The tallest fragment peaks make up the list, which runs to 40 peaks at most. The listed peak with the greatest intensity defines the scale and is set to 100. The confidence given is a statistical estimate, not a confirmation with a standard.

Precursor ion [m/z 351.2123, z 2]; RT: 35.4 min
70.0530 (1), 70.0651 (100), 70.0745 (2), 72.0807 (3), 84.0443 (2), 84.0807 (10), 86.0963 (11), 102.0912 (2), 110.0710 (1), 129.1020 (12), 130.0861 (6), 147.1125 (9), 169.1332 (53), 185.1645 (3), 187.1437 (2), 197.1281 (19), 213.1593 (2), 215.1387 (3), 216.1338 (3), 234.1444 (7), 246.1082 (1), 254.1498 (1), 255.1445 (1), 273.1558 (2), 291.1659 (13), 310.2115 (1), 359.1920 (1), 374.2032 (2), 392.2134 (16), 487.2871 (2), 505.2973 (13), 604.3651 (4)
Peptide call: PVITGSK
Reliability: 0.99
Alternative assignments: none found
Modified residues: none | Calculated monoisotopic mass: 700.4119 Da | Precursor error: -2.7 ppm | Backbone bonds with an ion: 6 of 6 | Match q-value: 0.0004 | Source protein: Prohibitin 1 (PHB1, P35232) | Organism: Homo sapiens | Specificity: one end was not made by the enzyme
Annotated peaks:
imm P 70.0651
imm V 72.0807
imm K-17 84.0807
imm L/I 86.0963
y(1)-18 129.1020
y(1)-17 130.0861
y(1) 147.1125
a(2) 169.1332
int(VI-28) 185.1645
int(IT-28) 187.1437
b(2) 197.1281
int(VI) 213.1593
int(IT) 215.1387
y(2)-18 216.1338
y(2) 234.1444
int(TGS) 246.1082
y(3)-18 273.1558
y(3) 291.1659
b(3) 310.2115
int(ITGS) 359.1920
y(4)-18 374.2032
y(4) 392.2134
y(5)-18 487.2871
y(5) 505.2973
y(6) 604.3651

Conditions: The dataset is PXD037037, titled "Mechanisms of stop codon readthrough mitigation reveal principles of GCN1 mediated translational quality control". The study covers Caenorhabditis elegans and Homo sapiens. Digestion protease: trypsin. Instrument = Q Exactive HF; fragmentation = HCD.